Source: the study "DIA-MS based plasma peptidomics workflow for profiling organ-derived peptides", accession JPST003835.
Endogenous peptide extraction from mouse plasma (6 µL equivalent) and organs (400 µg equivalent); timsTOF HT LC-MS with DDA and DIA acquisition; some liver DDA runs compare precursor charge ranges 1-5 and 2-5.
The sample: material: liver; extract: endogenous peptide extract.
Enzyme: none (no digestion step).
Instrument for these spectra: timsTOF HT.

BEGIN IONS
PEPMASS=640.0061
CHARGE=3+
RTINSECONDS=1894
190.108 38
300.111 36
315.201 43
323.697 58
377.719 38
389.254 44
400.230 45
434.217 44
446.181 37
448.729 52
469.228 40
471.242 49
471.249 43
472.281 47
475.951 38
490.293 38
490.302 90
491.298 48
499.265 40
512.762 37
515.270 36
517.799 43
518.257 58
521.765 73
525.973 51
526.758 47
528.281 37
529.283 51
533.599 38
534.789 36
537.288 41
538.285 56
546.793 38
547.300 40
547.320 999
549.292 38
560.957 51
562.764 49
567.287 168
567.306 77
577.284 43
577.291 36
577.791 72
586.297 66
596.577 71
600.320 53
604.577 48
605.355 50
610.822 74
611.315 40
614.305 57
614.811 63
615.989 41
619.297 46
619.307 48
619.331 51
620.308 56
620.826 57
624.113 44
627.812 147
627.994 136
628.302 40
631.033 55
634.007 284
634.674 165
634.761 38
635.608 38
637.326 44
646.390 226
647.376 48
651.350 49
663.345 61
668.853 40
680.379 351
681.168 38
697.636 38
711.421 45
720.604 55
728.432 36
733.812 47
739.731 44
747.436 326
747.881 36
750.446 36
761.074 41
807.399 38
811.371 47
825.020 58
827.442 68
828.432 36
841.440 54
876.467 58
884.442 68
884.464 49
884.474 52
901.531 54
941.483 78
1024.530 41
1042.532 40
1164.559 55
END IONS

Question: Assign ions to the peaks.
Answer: 547.320 is y5, 680.379 is b6, 747.436 is y7, 634.007 is precursor-H2O 3+, 646.390 is y6, 567.287 is b5, 627.812 is b12-H2O 2+, 490.302 is y4, 941.483 is b9, 610.822 is y12-H2O 2+, 521.765 is b10 2+, 827.442 is b7, 586.297 is b11 2+, 663.345 is b6-NH3, 323.697 is y6 2+, 876.467 is y8, 884.464 is b8, 472.281 is y4-H2O, 434.217 is b8-NH3 2+, 389.254 is y3, 471.249 is b9 2+, 577.284 is b11-H2O 2+, 537.288 is y11-H2O 2+, 1024.530 is b10-H2O, 1042.532 is b10, 611.315 is y12-NH3 2+, 628.302 is b12-NH3 2+, 807.399 is b16-NH3 2+, 512.762 is b10-H2O 2+

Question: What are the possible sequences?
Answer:
  TTHNLLFGGTETVGTTLR, 99%

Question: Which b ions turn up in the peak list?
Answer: b5, b6, b7, b8, b9, b10 and b11.

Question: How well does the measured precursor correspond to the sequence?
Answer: Expected m/z 640.0058; deviation +0.5 ppm.

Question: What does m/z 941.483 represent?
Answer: Assignment for m/z 941.483: b9, i.e. the first 9 residues (TTHNLLFGG), charge 1+.